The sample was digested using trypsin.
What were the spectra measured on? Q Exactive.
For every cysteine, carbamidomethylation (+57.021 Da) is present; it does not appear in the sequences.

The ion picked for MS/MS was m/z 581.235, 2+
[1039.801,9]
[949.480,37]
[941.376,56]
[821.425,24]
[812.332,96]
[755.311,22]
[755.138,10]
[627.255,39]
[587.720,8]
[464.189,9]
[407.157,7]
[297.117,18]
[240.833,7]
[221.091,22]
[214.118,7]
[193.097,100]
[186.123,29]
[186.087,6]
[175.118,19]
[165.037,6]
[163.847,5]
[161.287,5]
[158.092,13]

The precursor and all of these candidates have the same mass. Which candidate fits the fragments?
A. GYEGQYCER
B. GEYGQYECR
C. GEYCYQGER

The peptide is GYEGQYCER (A). Ion matches (b and y): 8 for A, 6 for B and 2 for C.

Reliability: 0.99
Fragment annotation: y1-NH3 158.092, y1 175.118, internal GQ 186.087, a2 193.097, b2 221.091, b4 407.157, y3 464.189, y4 627.255, y5 755.311, y6 812.332, y7 941.376